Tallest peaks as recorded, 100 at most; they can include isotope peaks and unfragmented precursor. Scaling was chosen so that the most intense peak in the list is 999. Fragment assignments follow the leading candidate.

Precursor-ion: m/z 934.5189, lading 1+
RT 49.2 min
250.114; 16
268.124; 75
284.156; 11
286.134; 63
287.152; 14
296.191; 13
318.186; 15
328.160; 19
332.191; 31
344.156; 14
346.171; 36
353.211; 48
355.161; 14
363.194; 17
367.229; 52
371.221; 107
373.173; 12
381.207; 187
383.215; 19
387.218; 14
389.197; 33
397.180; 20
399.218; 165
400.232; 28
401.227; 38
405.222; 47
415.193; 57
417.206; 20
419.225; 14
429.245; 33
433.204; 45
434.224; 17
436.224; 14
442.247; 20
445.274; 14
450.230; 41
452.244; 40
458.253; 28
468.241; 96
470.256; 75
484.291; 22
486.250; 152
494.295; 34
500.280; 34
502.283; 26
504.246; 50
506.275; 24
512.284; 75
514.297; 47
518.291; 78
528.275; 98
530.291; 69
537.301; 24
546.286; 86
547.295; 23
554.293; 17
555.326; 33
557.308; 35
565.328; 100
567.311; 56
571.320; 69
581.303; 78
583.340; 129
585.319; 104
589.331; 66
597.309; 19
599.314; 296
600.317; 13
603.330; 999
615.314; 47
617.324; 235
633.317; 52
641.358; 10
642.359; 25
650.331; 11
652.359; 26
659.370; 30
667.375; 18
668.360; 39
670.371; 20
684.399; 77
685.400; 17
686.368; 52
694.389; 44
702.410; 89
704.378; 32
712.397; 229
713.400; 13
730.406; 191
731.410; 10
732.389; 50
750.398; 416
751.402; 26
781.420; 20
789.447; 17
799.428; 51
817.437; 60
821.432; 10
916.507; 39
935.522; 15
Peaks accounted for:
mz,ion
506.275,y5
603.330,y6 +P
750.398,y7 +F
821.432,y8 +A
332.191,b3 +IAF
429.245,b4 +P
530.291,b5 +T
617.324,b6 +S
730.406,b7 +I
817.437,b8 +S
387.218,y4-H2O
585.319,y6-H2O
732.389,y7-H2O
512.284,b5-H2O
599.314,b6-H2O
712.397,b7-H2O
799.428,b8-H2O
589.331,a6
702.410,a7
789.447,a8
916.507,precursor-H2O
268.124,int(PTS-H2O)
286.134,int(PTS)
328.160,int(FPT-H2O)
346.171,int(FPT)
389.197,int(TSIS)
399.218,int(PTSI)
417.206,int(AFPT)
433.204,int(FPTS)
486.250,int(PTSIS)
600.317,b6-H2O 13C
713.400,b7-H2O 13C
731.410,b7 13C
751.402,y7 13C
Candidate sequences: {"IAFPTSISV": "secure"}
PTMs: none
Intensity explained: 58%
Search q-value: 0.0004
Residues the ladder does not order: none

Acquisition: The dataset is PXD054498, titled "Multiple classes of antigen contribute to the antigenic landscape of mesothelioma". This one is from Homo sapiens. Conditions of this sample: material: pleural effusion cells; clinical group: epithelioid malignant pleural mesothelioma; extract: HLA class I peptides (W6/32 immunoprecipitation). Undigested sample; no protease applied. For these measurements the instrument was Bruker Daltonics timsTOF series.